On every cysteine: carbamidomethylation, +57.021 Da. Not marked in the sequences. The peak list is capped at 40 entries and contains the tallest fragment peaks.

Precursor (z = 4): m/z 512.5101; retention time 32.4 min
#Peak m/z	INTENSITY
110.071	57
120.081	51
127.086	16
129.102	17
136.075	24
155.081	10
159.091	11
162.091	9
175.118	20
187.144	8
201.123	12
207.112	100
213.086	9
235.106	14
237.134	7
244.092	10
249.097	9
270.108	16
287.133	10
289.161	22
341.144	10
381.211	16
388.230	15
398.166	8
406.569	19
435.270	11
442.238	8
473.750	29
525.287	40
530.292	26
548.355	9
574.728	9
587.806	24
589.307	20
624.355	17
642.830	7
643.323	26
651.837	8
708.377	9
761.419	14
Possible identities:
1. SFGPDQLQDLGQHVHVGGR, 0.99
PTMs: none
Molecular formula: C88H135N29O28
Error: +4.0 ppm
Matched intensity: 77%
Bond coverage: 12 of 18
Source protein: Protein crumbs homolog 2 (CRB2, Q5IJ48)
Location: 732-750
Neutral mass: 2046.011 Da
Assignments: 110.071 -> imm(H); 120.081 -> imm(F); 127.086 -> internal GP-CO; 155.081 -> internal GP; 175.118 -> y1; 207.112 -> a2; 213.086 -> internal PD; 235.106 -> b2; 237.134 -> internal HV; 244.092 -> internal DQ; 270.108 -> internal GPD; 289.161 -> y3; 341.144 -> internal PDQ; 381.211 -> y7++; 388.230 -> y4; 398.166 -> internal GPDQ; 473.750 -> y9++; 525.287 -> y5; 530.292 -> y10++; 587.806 -> y11++; 624.355 -> y6; 642.830 -> y12-H2O++; 643.323 -> y12-NH3++; 651.837 -> y12++; 708.377 -> y13++; 761.419 -> y7

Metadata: Biological source: Homo sapiens. Experimental condition: material: urine; clinical group: healthy; extract: protein fraction (ultrafiltration retentate, digested); fraction: fraction 7-9; method: LC-MS/MS, Q Exactive. Method used for fragmentation: HCD.